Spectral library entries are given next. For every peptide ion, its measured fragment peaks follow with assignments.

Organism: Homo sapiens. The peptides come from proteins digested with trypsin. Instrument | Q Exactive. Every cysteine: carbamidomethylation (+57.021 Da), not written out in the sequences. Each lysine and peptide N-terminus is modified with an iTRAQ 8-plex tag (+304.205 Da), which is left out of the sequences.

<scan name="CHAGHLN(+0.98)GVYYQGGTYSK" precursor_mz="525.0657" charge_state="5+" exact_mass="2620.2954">
<peak_list>
<p mz="101.071" intensity="69" label="imm. Q"/>
<p mz="102.055" intensity="54"/>
<p mz="110.072" intensity="999" label="imm. H"/>
<p mz="128.062" intensity="78"/>
<p mz="133.043" intensity="67" label="imm. C(cam)"/>
<p mz="136.076" intensity="952" label="imm. Y"/>
<p mz="139.087" intensity="68"/>
<p mz="141.093" intensity="175"/>
<p mz="141.102" intensity="56"/>
<p mz="143.100" intensity="190"/>
<p mz="145.100" intensity="173"/>
<p mz="145.110" intensity="79"/>
<p mz="147.109" intensity="138"/>
<p mz="153.108" intensity="280"/>
<p mz="154.047" intensity="114"/>
<p mz="157.097" intensity="47"/>
<p mz="158.081" intensity="62"/>
<p mz="159.092" intensity="118"/>
<p mz="159.104" intensity="116"/>
<p mz="160.087" intensity="333"/>
<p mz="161.111" intensity="103"/>
<p mz="162.094" intensity="303"/>
<p mz="163.098" intensity="447"/>
<p mz="163.111" intensity="153"/>
<p mz="167.093" intensity="182"/>
<p mz="175.119" intensity="143"/>
<p mz="201.183" intensity="418"/>
<p mz="203.183" intensity="168"/>
<p mz="205.190" intensity="86"/>
<p mz="219.193" intensity="259"/>
<p mz="221.194" intensity="126"/>
<p mz="253.079" intensity="66"/>
<p mz="255.086" intensity="879"/>
<p mz="305.209" intensity="165" label="whole tag"/>
<p mz="315.668" intensity="92"/>
<p mz="323.220" intensity="187"/>
<p mz="362.231" intensity="138"/>
<p mz="376.245" intensity="73"/>
<p mz="404.277" intensity="53"/>
<p mz="420.210" intensity="82"/>
<p mz="432.223" intensity="56"/>
<p mz="434.207" intensity="113" label="b5++"/>
<p mz="436.250" intensity="85"/>
<p mz="440.277" intensity="83"/>
<p mz="451.315" intensity="381" label="y1"/>
<p mz="477.257" intensity="136"/>
<p mz="480.751" intensity="115"/>
<p mz="481.247" intensity="59"/>
<p mz="485.248" intensity="56"/>
<p mz="490.752" intensity="74" label="b6++"/>
<p mz="509.298" intensity="74"/>
<p mz="529.276" intensity="120"/>
<p mz="538.345" intensity="203" label="y2"/>
<p mz="548.268" intensity="74" label="b7++"/>
<p mz="566.342" intensity="85"/>
<p mz="576.776" intensity="170" label="b8++"/>
<p mz="612.310" intensity="65"/>
<p mz="626.310" intensity="209" label="b9++"/>
<p mz="669.325" intensity="55"/>
<p mz="701.409" intensity="49" label="y3"/>
<p mz="707.843" intensity="94" label="b10++"/>
<p mz="713.414" intensity="52"/>
<p mz="724.390" intensity="131"/>
<p mz="725.381" intensity="54"/>
</peak_list>
</scan>
How sure: secure

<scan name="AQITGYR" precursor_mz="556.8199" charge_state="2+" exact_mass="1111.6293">
<peak_list>
<p mz="110.072" intensity="51"/>
<p mz="112.087" intensity="41" label="imm. R-NH3"/>
<p mz="127.087" intensity="32"/>
<p mz="128.062" intensity="30"/>
<p mz="132.069" intensity="38"/>
<p mz="136.076" intensity="134" label="imm. Y"/>
<p mz="139.087" intensity="52"/>
<p mz="141.093" intensity="114"/>
<p mz="141.103" intensity="49"/>
<p mz="143.100" intensity="118"/>
<p mz="145.100" intensity="196"/>
<p mz="145.110" intensity="31"/>
<p mz="147.109" intensity="91"/>
<p mz="155.082" intensity="31"/>
<p mz="157.097" intensity="40"/>
<p mz="158.081" intensity="121"/>
<p mz="158.093" intensity="74" label="y1-NH3"/>
<p mz="159.104" intensity="145"/>
<p mz="160.088" intensity="999"/>
<p mz="161.111" intensity="112"/>
<p mz="162.095" intensity="802"/>
<p mz="163.111" intensity="150"/>
<p mz="165.117" intensity="30"/>
<p mz="166.102" intensity="39"/>
<p mz="171.077" intensity="29"/>
<p mz="173.111" intensity="33"/>
<p mz="175.119" intensity="239" label="y1"/>
<p mz="176.113" intensity="35"/>
<p mz="193.098" intensity="31"/>
<p mz="200.102" intensity="43"/>
<p mz="201.183" intensity="325"/>
<p mz="203.184" intensity="127"/>
<p mz="205.135" intensity="46"/>
<p mz="205.190" intensity="54"/>
<p mz="219.192" intensity="125"/>
<p mz="221.194" intensity="66"/>
<p mz="255.086" intensity="106"/>
<p mz="259.093" intensity="36"/>
<p mz="304.228" intensity="34"/>
<p mz="305.210" intensity="83"/>
<p mz="319.187" intensity="36"/>
<p mz="362.231" intensity="51"/>
<p mz="376.246" intensity="156" label="b1"/>
<p mz="395.204" intensity="35" label="y3"/>
<p mz="433.265" intensity="30"/>
<p mz="451.315" intensity="108"/>
<p mz="479.225" intensity="40" label="y4-NH3"/>
<p mz="491.273" intensity="33"/>
<p mz="496.251" intensity="59" label="y4"/>
<p mz="504.306" intensity="104" label="b2"/>
<p mz="508.339" intensity="58"/>
<p mz="609.334" intensity="42" label="y5"/>
<p mz="617.392" intensity="31" label="b3"/>
<p mz="737.394" intensity="68" label="y6"/>
<p mz="807.459" intensity="42"/>
<p mz="808.429" intensity="248"/>
<p mz="810.451" intensity="36"/>
<p mz="894.446" intensity="38"/>
<p mz="952.531" intensity="32"/>
<p mz="966.530" intensity="50"/>
<p mz="968.528" intensity="57"/>
<p mz="969.545" intensity="41"/>
<p mz="970.539" intensity="64"/>
<p mz="972.544" intensity="39"/>
</peak_list>
</scan>
How sure: secure